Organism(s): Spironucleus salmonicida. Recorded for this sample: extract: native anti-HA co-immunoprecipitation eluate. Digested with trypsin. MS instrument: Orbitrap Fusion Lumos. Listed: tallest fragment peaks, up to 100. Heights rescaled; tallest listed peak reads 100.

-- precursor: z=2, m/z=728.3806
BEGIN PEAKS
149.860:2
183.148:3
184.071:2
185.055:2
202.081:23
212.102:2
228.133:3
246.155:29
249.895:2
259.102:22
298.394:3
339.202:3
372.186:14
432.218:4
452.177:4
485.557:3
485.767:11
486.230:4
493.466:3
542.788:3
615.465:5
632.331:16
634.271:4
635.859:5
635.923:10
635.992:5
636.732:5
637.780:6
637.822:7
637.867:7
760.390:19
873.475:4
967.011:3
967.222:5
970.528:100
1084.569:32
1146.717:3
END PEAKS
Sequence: NSGLNPIQSLADAR [very high]
Modified residues: none
Mass error: -0.8 ppm
Matched intensity: 78%
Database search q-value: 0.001
Protein's organism: Spironucleus salmonicida
Neutral mass: 1454.747 Da
Residues the ladder does not order: N1-S2, S9-L10, A11-D12, A13-R14
Assigned peaks:
184.071  b2-H2O
185.055  b2-NH3
202.081  b2
212.102  NP internal
228.133  LN internal
246.155  y2
259.102  b3
339.202  PIQ internal
372.186  b4
432.218  y4
485.767  y9++
486.230  b5
542.788  y10++
632.331  y6
760.390  y7
873.475  y8
970.528  y9
1084.569  y10